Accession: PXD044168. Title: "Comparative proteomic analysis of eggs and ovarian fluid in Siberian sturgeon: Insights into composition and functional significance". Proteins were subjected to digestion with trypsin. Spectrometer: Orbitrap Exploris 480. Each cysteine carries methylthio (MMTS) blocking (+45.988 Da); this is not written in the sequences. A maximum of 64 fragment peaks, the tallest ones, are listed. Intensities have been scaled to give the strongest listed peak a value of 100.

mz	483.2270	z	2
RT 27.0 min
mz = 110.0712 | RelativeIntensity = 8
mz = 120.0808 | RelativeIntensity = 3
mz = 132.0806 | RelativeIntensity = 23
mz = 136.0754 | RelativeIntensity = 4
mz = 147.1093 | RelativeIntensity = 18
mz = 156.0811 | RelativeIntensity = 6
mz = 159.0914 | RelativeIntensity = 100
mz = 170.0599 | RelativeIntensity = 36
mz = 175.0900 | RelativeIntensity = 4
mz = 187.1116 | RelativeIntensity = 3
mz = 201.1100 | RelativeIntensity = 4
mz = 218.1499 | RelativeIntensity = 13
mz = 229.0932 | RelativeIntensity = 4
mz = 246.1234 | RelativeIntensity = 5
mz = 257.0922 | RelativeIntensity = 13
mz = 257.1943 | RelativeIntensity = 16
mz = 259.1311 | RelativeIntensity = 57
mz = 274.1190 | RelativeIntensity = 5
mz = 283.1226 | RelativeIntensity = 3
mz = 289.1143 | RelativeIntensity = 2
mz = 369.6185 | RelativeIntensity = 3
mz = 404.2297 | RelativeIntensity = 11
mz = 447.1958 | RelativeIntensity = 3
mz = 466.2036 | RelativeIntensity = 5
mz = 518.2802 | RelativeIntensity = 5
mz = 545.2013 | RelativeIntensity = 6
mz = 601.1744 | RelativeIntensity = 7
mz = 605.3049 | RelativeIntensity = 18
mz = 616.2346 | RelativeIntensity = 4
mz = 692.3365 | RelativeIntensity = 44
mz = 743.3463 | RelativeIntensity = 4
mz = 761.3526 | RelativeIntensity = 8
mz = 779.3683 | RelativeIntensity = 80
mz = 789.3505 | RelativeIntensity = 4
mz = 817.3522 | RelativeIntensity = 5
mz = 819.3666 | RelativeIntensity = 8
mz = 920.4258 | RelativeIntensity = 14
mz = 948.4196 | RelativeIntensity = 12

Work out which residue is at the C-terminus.
Lysine, written K.

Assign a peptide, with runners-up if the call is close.
* WSSSNWAK | secure

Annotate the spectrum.
159.0914	imm. W
218.1499	y2
246.1234	a2
274.1190	b2
289.1143	int. SSN
404.2297	y3
545.2013	b5-17
605.3049	y5
692.3365	y6
761.3526	y7-18
779.3683	y7

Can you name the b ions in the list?
b2.

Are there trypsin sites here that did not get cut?
The peptide contains none.